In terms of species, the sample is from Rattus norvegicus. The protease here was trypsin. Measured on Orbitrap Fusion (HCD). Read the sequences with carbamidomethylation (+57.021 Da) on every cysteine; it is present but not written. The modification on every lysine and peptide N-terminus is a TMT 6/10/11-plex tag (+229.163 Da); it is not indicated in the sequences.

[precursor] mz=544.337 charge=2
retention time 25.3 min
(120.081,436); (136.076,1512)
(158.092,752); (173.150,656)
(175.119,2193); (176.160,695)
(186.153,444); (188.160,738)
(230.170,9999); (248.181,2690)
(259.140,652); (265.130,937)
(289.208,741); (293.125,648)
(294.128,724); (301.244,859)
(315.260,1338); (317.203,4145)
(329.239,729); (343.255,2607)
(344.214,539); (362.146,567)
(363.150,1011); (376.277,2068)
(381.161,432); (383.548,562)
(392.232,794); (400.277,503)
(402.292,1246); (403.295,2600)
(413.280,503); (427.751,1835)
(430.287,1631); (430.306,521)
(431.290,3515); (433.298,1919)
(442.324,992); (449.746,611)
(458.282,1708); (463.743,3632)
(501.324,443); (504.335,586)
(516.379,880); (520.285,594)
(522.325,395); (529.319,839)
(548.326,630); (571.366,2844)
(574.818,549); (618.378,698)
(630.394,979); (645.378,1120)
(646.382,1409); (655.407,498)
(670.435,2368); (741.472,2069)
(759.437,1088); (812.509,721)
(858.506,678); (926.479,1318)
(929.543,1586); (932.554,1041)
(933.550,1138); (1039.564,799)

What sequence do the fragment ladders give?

The precursor is at m/z 544.337, its charge is 2+, and its neutral mass is 1086.659 Da.

y series, C-terminal residue first, counted from water plus a proton (19.018):
y1 175.119: +156.101 = R
y ion 630.394: +455.275 = residues left unassigned
y ion 759.437: +129.043 = E
What remains between the final y ion and the whole peptide (MH+)? 328.23 = V with the terminal +229.16

b series, read from the N-terminus, starting from a proton (1.007):
b1 329.239: +328.232 = V with the terminal +229.16
b2 458.282: +129.043 = E
b3 571.366: +113.084 = L/I
b4 670.435: +99.069 = V
b5 741.472: +71.037 = A
b6 812.509: +71.037 = A
From the last b ion to the whole peptide (MH+ - H2O): 257.15 = tentatively R + T, order unknown

b 812.509 plus y 175.119 differs from the neutral mass plus two protons by 101.05 = T

The peptide comes out as VELVAATR, calculated mass 1086.660 Da. Telling L from I takes more than these masses.

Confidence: 99%
Peak labels:
175.119 → y1
630.394 → y6
759.437 → y7
329.239 → b1
458.282 → b2
571.366 → b3
670.435 → b4
741.472 → b5
812.509 → b6
158.092 → y1-NH3
259.140 → y2-NH3
301.244 → a1
430.287 → a2
230.170 → whole tag